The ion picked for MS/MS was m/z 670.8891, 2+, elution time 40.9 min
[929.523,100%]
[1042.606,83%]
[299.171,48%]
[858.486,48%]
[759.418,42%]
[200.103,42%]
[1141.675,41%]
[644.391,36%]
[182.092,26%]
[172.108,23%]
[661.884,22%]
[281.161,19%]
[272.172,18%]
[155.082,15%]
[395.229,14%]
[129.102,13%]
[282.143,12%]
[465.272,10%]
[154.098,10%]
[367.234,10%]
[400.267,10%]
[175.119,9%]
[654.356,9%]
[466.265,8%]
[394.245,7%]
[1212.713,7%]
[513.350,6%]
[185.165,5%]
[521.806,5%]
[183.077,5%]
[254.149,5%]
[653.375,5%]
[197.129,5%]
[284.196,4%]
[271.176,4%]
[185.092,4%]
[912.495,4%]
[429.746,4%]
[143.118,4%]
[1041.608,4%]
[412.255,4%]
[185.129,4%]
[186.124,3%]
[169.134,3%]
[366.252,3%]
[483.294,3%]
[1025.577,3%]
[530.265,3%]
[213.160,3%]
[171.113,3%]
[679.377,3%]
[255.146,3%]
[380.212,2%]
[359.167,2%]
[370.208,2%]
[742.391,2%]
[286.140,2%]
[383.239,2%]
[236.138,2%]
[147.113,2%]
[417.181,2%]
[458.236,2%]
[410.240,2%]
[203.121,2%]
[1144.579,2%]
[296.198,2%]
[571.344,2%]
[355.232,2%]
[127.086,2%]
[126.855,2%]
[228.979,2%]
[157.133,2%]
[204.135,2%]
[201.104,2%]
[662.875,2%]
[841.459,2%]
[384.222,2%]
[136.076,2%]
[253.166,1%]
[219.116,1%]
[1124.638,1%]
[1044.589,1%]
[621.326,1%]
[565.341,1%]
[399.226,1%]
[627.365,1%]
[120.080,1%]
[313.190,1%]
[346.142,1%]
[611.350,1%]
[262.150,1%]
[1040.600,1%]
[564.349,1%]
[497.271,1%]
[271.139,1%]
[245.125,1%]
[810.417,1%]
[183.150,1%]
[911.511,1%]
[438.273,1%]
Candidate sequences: {"QAVIAVDMIKPR": 0.99}
Molecular formula: C59H105N17O16S; Share of listed intensity explained: 82%; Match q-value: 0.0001; Measured neutral mass: 1339.764 Da; Stretches of unproven order: none
Ions assigned:
mz,ion
175.119,y(1)
272.172,y(2)
400.267,y(3)
513.350,y(4)
644.391,y(5)
759.418,y(6)
380.212,y(6) 2+
858.486,y(7)
429.746,y(7) 2+
929.523,y(8)
1042.606,y(9)
521.806,y(9) 2+
1141.675,y(10)
571.344,y(10) 2+
1212.713,y(11)
200.103,b(2)
299.171,b(3)
412.255,b(4)
483.294,b(5)
255.146,y(2)-NH3
383.239,y(3)-NH3
627.365,y(5)-NH3
742.391,y(6)-NH3
841.459,y(7)-NH3
911.511,y(8)-H2O
912.495,y(8)-NH3
1025.577,y(9)-NH3
182.092,b(2)-H2O
183.077,b(2)-NH3
281.161,b(3)-H2O
282.143,b(3)-NH3
394.245,b(4)-H2O
395.229,b(4)-NH3
466.265,b(5)-NH3
564.349,b(6)-H2O
679.377,b(7)-H2O
810.417,b(8)-H2O
172.108,a(2)
271.176,a(3)
661.884,precursor-H2O 2+
143.118,int AV-CO
157.133,int IA-CO
171.113,int AV
185.129,int IA
185.165,int VI-CO
213.160,int VI
284.196,int AVI
286.140,int AVD
346.142,int VDM
355.232,int AVIA
399.226,int IAVD
417.181,int AVDM
201.104,b(2) iso1

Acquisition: Digest: trypsin. Acquired on Orbitrap Exploris 480 with HCD.